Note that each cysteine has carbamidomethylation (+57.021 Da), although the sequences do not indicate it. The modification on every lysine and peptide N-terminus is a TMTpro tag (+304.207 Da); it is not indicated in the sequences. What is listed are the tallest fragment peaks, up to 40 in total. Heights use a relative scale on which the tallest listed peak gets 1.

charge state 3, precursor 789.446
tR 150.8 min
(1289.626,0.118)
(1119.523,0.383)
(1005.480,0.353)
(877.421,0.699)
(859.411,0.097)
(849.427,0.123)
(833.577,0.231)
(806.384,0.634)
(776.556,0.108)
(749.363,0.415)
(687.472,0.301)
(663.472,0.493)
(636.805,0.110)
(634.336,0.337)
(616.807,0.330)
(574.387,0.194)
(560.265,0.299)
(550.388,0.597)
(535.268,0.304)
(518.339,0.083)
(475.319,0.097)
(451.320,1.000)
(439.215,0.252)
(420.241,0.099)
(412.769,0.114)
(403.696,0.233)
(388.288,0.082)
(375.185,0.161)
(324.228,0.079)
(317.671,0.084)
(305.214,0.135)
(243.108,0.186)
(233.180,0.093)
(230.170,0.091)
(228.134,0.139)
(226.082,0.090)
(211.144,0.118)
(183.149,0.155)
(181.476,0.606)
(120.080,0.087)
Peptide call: DDVDGAQNIGMLGILVK [99%]
Elemental formula: C91[13C]14H178N22[15N]4O32S
Explained intensity: 64%
Bonds covered: 14 of 16
Protein: Haloacid dehalogenase-like hydrolase domain-containing protein 2 (Hdhd2, Q3UGR5)
Protein's organism: Mus musculus
Observed mass: 2365.316 Da
Residues the ladder does not order: I9-G10, M11-L12
Marked peaks: 451.320: y1, 877.421: b6, 806.384: b5, 550.388: y2, 663.472: y3, 749.363: b4, 1119.523: b8, 1005.480: b7, 634.336: b3, 535.268: b2, 833.577: y5, 243.108: int QN, 228.134: int NI, 305.214: tag ion, 849.427: a6, 1289.626: b10, 776.556: y4, 420.241: b1, 859.411: b6-18

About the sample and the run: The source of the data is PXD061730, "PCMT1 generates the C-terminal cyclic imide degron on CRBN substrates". The study's record names Homo sapiens and Mus musculus. The sample: run type: fraction series; material: hippocampus; tmt channels: wild type and Crbn knockout mice (4 each); fraction: 14. The sample was digested using trypsin. Mass spectrometer: Orbitrap Eclipse. Fragmentation method: HCD.